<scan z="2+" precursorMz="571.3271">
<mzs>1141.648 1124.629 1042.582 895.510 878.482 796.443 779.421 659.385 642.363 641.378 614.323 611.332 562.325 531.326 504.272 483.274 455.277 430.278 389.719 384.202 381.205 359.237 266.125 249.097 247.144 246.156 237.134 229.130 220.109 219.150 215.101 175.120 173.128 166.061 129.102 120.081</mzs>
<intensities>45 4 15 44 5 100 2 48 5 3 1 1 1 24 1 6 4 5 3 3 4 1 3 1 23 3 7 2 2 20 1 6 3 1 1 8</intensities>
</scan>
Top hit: VFVHQTAIAR
Estimated probability: 99%
Alternative assignments: none found
Mods: none | Formula: C52H84N16O13 | Calculated mass: 1140.6404 Da | Precursor error: -0.6 ppm | Explained intensity: 95% | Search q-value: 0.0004 | Termini: one end was not made by the enzyme | Stretches of unproven order: none
Fragment assignments: imm F (120.081), y1 (175.120), a2 (219.150), internal VH (237.134), y2 (246.156), b2 (247.144), internal HQ (266.125), y3 (359.237), internal FVH (384.202), y7-H2O++ (389.719), y4 (430.278), a4 (455.277), b4 (483.274), y5 (531.326), precursor-H2O++ (562.325), b5 (611.332), y6-H2O (641.378), y6-NH3 (642.363), y6 (659.385), y7-NH3 (779.421), y7 (796.443), b8-H2O (878.482), y8 (895.510), y9 (1042.582), precursor (1141.648)

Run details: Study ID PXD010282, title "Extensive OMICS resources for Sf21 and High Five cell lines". The study's record names Spodoptera frugiperda and Trichoplusia ni. The sample: strain: High Five; material: cells; extract: tryptic peptides, high pH reversed-phase prefractionated; method: MaxQuant Andromeda peak list, HCD FTMS. Protease used: trypsin. The software merged each recognised isotope cluster into one peak at charge 1.